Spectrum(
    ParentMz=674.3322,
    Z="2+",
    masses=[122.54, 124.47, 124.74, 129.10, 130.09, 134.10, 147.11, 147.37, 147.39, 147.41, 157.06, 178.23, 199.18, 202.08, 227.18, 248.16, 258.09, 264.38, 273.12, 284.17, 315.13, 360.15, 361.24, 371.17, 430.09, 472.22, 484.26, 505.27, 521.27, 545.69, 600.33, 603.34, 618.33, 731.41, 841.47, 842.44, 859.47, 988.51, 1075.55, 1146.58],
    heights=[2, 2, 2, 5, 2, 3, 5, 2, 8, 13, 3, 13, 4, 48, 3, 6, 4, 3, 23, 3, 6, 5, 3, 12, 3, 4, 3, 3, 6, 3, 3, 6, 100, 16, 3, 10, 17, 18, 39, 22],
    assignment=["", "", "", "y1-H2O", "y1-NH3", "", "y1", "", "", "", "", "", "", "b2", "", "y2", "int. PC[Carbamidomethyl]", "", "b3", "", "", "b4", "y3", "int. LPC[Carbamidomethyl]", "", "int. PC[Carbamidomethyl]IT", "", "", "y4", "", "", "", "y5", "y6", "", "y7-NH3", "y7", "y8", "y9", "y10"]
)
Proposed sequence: SNASEQLPC[Carbamidomethyl]ITK 99%
Molecular formula: C55H94N16O21S
Precursor error: -0.1 ppm
Bond coverage: 10 of 11
Protein match: Uncharacterized protein LOC113496067 (LOC113496067, A0A7E5VRR3)
Order taken from the database: S1-N2

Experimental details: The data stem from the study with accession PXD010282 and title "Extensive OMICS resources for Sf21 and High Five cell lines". Organisms in this study: Spodoptera frugiperda and Trichoplusia ni. Sample conditions: strain: High Five; material: cells; extract: tryptic peptides, high pH reversed-phase prefractionated; method: MaxQuant Andromeda peak list, HCD FTMS. Digested with trypsin. Peaks come from MaxQuant's processed lists, in which most multiply charged fragments are given as 1+.